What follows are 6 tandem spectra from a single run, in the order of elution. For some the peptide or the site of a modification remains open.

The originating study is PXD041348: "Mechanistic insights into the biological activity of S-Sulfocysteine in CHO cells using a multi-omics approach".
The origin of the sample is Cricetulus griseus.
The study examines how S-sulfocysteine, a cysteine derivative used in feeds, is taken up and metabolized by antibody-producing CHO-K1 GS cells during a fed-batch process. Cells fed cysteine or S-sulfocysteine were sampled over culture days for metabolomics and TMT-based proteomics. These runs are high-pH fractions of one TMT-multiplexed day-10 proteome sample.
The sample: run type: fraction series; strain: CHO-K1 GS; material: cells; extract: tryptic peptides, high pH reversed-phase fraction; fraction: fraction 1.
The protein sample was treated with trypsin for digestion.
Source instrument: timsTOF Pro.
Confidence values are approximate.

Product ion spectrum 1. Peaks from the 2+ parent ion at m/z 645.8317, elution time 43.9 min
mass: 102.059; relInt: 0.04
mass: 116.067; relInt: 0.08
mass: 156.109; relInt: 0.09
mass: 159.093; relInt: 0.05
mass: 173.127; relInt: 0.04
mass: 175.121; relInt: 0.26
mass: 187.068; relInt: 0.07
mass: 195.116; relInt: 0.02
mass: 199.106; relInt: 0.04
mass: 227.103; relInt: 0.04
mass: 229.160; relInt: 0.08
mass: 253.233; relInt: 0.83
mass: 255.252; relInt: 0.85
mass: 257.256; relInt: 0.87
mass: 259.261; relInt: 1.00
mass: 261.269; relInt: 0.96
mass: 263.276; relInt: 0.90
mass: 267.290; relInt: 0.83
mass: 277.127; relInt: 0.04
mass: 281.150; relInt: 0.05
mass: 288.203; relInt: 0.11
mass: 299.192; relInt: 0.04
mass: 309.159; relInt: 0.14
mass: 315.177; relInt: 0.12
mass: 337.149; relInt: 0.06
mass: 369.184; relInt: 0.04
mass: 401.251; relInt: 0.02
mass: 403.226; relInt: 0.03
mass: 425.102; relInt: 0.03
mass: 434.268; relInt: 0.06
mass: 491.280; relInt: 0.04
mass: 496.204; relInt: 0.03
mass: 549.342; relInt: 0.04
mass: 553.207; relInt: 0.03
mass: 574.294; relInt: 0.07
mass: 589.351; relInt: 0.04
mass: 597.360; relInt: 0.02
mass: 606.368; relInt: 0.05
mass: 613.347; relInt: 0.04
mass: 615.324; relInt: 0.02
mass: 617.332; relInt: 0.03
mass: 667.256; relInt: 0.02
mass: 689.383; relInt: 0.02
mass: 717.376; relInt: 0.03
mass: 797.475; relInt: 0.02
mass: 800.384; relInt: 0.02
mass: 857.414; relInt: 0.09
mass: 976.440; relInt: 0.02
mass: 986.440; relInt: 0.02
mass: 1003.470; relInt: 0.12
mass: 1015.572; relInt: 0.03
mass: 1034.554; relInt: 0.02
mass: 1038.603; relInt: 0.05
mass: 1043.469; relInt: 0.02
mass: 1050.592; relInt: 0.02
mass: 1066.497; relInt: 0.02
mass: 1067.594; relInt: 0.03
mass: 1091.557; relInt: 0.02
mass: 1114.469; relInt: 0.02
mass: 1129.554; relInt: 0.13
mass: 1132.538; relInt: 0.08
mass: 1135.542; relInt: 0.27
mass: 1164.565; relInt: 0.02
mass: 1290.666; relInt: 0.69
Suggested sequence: [+304.2071]-EGPEGNDIR [probable, 90%]
Elemental formula: C47[13C]7H88N14[15N]2O20
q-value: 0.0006
Residues whose order the peaks leave open: P3-E4, G5-N6
Assignments: [(175.12, "y1"), (288.20, "y2"), (403.23, "y3"), (491.28, "b2"), (574.29, "y5"), (689.38, "a4"), (717.38, "b4"), (800.38, "y7"), (857.41, "y8"), (986.44, "b7-NH3"), (1003.47, "b7"), (1290.67, "precursor")]

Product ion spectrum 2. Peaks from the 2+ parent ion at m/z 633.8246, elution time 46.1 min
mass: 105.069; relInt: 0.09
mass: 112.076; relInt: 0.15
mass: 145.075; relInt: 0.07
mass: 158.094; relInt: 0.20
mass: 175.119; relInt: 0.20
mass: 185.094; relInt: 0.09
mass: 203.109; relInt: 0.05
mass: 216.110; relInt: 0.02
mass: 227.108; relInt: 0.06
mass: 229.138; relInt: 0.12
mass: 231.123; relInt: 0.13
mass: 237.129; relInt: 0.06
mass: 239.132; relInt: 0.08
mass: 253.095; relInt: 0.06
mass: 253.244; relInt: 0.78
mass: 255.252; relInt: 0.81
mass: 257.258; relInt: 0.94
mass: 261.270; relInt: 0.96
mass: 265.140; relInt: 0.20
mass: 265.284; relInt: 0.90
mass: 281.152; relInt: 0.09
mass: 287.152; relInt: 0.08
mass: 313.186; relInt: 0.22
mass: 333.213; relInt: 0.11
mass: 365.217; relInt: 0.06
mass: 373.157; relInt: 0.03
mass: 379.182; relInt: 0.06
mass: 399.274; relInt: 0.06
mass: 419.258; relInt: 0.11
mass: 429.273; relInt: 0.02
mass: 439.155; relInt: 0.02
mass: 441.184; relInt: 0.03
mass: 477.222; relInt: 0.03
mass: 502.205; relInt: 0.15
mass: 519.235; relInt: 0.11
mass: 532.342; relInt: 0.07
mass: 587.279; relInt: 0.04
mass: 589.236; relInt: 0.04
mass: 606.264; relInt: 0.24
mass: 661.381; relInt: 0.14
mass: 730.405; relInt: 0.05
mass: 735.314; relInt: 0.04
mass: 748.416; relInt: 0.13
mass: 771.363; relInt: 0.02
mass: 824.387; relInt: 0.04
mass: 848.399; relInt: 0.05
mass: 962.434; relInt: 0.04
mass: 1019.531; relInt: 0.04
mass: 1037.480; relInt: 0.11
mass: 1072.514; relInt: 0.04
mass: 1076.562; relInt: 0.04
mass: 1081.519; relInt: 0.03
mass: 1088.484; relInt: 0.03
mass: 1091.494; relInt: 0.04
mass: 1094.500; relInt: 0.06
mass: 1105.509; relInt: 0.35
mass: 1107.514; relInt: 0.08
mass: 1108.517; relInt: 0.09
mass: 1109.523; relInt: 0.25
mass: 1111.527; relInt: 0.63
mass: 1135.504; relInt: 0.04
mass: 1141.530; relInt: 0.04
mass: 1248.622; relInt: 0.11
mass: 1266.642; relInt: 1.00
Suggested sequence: [+304.2071]-NLESPSC[+57.0215]R [probable, 90%]
Elemental formula: C45[13C]7H88N14[15N]2O18S
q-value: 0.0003
Residues whose order the peaks leave open: P5-C7
Assignments: [(158.09, "y1-NH3"), (175.12, "y1"), (419.26, "b1"), (502.21, "y4-NH3"), (519.24, "y4"), (532.34, "b2"), (589.24, "y5-NH3"), (606.26, "y5"), (661.38, "b3"), (730.41, "b4-H2O"), (735.31, "y6"), (748.42, "b4"), (848.40, "y7"), (1266.64, "precursor")]

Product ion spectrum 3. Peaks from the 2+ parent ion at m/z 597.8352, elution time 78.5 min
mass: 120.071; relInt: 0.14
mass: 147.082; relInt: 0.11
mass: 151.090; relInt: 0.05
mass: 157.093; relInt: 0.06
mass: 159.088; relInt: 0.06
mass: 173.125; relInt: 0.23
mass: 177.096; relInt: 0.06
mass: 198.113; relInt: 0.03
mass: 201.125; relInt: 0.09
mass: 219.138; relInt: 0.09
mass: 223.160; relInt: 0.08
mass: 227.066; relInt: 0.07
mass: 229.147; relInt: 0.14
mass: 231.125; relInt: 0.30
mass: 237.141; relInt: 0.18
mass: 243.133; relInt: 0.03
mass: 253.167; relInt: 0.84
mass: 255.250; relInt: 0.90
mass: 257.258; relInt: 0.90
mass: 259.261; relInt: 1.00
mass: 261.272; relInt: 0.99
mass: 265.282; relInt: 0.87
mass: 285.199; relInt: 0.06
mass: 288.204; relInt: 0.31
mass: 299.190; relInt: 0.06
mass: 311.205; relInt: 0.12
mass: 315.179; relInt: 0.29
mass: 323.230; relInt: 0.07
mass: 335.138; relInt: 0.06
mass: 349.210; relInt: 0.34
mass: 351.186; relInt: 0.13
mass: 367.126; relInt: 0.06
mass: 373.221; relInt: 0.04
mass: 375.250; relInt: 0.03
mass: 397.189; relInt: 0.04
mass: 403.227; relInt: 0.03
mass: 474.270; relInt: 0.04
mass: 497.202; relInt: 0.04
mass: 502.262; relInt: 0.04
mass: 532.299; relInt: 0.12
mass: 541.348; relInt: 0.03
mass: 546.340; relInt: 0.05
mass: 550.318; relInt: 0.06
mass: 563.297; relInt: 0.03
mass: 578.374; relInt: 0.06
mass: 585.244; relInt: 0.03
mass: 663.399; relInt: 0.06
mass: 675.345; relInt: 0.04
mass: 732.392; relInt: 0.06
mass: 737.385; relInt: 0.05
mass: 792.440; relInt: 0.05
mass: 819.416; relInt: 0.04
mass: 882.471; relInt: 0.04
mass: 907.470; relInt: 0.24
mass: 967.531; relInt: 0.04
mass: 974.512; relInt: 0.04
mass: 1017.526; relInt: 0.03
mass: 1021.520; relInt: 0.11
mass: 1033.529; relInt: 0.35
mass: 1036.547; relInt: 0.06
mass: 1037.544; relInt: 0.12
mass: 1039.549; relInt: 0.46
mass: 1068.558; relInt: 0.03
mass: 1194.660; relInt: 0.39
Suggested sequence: [+304.2071]-ASSLEDLR [probable, 90%]
Elemental formula: C44[13C]7H88N12[15N]2O18
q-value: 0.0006
Residues whose order the peaks leave open: L7-R8
Assignments: [(288.20, "y2"), (403.23, "y3"), (532.30, "b3-H2O"), (550.32, "b3"), (663.40, "b4"), (732.39, "y6"), (792.44, "b5"), (819.42, "y7"), (907.47, "b6"), (1194.66, "precursor")]

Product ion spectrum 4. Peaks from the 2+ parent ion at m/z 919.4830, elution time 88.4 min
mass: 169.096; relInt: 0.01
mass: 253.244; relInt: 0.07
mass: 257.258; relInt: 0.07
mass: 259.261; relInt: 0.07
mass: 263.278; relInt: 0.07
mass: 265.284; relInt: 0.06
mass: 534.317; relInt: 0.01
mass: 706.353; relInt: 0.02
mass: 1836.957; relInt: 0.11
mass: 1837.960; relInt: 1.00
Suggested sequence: [+304.2071]-AASPATETVPAFSER [possible, 60%]
Assignments: [(534.32, "b3"), (706.35, "y6"), (1837.96, "precursor")]

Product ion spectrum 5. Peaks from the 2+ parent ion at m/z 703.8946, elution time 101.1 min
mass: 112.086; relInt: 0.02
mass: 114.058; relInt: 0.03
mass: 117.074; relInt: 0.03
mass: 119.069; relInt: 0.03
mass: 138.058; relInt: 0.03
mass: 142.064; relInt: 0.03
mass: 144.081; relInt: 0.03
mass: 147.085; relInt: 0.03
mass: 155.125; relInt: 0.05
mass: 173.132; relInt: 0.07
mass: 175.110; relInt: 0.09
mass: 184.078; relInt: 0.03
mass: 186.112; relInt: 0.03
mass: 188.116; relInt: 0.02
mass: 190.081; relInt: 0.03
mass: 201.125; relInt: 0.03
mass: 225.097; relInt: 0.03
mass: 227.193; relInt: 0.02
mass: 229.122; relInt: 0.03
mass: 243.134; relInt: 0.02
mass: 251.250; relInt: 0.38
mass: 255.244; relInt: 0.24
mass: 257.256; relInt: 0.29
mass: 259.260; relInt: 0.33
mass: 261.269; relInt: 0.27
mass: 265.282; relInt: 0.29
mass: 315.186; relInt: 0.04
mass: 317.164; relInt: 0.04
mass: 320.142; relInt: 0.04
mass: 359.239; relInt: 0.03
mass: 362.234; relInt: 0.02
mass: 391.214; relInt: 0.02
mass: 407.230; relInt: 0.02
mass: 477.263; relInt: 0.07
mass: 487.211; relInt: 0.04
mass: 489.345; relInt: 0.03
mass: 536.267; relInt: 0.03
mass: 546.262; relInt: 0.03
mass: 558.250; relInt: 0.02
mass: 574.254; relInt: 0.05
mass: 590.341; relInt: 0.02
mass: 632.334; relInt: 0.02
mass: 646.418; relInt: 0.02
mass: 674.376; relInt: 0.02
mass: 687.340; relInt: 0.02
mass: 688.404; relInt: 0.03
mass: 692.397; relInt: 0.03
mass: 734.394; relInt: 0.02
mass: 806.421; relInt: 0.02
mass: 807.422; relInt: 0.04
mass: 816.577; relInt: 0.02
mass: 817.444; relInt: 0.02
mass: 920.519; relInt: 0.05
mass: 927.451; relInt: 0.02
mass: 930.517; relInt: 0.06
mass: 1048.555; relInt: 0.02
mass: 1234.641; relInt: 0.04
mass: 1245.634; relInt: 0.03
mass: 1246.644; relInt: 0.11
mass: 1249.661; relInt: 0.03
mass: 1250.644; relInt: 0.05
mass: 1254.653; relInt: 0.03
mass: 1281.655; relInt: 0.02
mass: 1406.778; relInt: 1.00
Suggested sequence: [+304.2071]-GDLESIEAIR [probable, 90%]
Elemental formula: C54[13C]7H104N14[15N]2O21
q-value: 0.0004
Residues whose order the peaks leave open: I6-E7, A8-R10
Assignments: [(112.09, "imm(R-NH3)"), (359.24, "y3"), (362.23, "b1"), (477.26, "b2"), (590.34, "b3"), (688.40, "y6"), (806.42, "b5"), (817.44, "y7"), (930.52, "y8"), (1048.56, "b7"), (1406.78, "precursor")]

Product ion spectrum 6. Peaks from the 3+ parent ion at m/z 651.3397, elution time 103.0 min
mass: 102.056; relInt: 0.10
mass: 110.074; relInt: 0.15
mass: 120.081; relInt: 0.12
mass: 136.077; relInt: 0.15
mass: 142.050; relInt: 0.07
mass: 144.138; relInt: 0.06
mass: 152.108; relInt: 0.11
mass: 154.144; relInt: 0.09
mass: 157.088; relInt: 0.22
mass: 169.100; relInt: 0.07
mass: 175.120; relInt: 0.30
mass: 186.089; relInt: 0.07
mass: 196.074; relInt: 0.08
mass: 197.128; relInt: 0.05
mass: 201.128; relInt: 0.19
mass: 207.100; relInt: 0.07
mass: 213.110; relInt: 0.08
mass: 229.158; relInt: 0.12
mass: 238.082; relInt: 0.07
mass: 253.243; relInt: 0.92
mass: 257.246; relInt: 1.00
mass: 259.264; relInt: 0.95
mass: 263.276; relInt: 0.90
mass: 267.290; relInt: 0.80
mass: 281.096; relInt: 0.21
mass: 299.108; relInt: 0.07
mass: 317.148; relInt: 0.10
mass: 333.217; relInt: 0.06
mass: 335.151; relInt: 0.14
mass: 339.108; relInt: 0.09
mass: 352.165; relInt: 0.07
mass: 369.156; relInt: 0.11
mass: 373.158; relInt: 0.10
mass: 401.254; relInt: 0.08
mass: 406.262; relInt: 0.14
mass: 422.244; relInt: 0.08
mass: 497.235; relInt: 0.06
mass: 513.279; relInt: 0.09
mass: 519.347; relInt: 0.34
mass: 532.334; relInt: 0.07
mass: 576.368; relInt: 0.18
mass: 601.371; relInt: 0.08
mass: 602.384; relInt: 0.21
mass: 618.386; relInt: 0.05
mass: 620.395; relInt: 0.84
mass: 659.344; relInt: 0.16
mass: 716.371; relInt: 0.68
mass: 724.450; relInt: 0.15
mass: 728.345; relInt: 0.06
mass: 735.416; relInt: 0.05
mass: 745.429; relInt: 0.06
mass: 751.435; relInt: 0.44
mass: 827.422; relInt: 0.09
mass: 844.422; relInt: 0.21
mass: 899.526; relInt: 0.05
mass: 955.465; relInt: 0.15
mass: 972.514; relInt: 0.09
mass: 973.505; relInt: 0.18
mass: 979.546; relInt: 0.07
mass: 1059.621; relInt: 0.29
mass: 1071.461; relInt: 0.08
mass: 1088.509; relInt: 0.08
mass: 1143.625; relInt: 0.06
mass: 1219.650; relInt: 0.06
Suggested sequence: [+304.2071]-TITMLDEQGEQLNR [confident, 99%]
Elemental formula: C75[13C]7H139N21[15N]2O29S
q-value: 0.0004
Residues whose order the peaks leave open: E10-N13
Assignments: [(102.06, "imm(E)"), (175.12, "y1"), (406.26, "b1"), (513.28, "y4-NH3"), (519.35, "b2"), (602.38, "b3-H2O"), (620.40, "b3"), (659.34, "y5"), (716.37, "y6"), (751.44, "b4"), (844.42, "y7"), (955.47, "y8-H2O"), (979.55, "b6"), (1071.46, "y9-NH3"), (1088.51, "y9")]